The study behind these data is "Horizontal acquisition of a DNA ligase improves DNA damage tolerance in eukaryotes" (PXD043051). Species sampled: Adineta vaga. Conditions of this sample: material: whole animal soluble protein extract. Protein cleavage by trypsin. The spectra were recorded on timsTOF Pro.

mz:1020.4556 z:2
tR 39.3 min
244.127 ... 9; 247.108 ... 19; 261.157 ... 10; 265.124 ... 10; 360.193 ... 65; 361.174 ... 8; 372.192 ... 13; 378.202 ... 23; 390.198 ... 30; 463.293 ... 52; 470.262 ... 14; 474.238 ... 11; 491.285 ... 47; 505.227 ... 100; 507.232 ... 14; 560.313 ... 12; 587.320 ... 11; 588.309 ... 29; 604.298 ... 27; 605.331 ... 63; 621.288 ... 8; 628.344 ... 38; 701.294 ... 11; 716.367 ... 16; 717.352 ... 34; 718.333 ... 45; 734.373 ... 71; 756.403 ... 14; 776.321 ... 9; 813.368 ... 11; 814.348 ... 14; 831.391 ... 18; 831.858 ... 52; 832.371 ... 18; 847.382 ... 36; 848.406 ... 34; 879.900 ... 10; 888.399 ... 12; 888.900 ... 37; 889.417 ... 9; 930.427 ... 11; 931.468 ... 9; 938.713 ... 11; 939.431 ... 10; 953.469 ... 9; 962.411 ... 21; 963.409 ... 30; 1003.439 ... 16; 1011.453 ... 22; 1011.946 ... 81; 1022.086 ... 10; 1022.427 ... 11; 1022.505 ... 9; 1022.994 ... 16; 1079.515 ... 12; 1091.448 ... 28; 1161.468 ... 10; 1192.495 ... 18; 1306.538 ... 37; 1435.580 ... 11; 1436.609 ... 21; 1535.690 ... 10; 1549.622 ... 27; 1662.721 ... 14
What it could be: unassigned
Precursor neutral mass: 2038.897 Da